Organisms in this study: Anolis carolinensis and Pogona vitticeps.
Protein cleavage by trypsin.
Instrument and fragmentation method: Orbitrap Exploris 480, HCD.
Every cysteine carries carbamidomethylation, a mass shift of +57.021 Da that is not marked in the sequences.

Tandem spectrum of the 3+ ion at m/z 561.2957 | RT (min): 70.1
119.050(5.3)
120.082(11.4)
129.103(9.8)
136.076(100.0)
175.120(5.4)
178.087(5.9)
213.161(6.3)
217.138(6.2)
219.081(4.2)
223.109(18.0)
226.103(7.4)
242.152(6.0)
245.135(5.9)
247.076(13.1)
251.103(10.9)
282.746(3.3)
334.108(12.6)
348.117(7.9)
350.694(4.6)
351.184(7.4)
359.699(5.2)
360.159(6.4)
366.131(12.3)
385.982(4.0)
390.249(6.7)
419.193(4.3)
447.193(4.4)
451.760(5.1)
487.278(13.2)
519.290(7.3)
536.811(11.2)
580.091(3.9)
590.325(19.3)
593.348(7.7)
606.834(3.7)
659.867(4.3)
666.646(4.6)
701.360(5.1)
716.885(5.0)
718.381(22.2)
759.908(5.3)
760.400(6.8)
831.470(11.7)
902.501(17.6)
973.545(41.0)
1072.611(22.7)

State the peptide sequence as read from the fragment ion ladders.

Precursor m/z = 561.2957, charge = 3+, neutral mass = 1680.865 Da.

y ladder (C-terminus first), start = water + proton (19.018):
y1 175.120: +156.102 = R
y3 390.249: +215.129 = possibly K + S
y4 519.290: +129.041 = E
y5 590.325: +71.035 = A
y6 718.381: +128.056 = Q
y7 831.470: +113.089 = L/I
y8 902.501: +71.031 = A
y9 973.545: +71.044 = A
y10 1072.611: +99.066 = V
Interval from the last y ion to the full peptide (MH+): 609.26 = a gap that this step does not resolve

b ions read from the N-terminal end; the starting point is a proton (1.007):
b2 251.103: +250.096 = possibly S + Y
b3 366.131: +115.028 = D

The complement of y 1072.611 lies 244.14 from b 366.131: possibly F + P, or L/I + M

Combined: [gap 250.096]D[gap 244.14]VAALQAE[gap 215.129]R. These steps give only the mass of each gap. Mass does not tell L from I, so L stands for either.

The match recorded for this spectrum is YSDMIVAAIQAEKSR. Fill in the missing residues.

- YS: calculated 250.095, observed 250.096
- MI: calculated 244.125, observed 244.14
- KS: calculated 215.127, observed 215.129
Its calculated mass is 1680.851 Da, and the precursor gives 1680.865.

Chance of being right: 99%
Peak annotations:
imm Y 136.08
y1 175.12
internal IV 213.16
internal DM-CO 219.08
a2 223.11
internal IQ 242.15
internal DM 247.08
b2 251.10
internal SDM 334.11
b3-H2O 348.12
y6-H2O²⁺ 350.69
y6-NH3²⁺ 351.18
y6²⁺ 359.70
internal DMI 360.16
b3 366.13
y3 390.25
internal SDMI 447.19
y8²⁺ 451.76
y9²⁺ 487.28
y4 519.29
y10²⁺ 536.81
y5 590.33
y11²⁺ 593.35
y6-NH3 701.36
y6 718.38
y14²⁺ 759.91
y7 831.47
y8 902.50
y9 973.55
y10 1072.61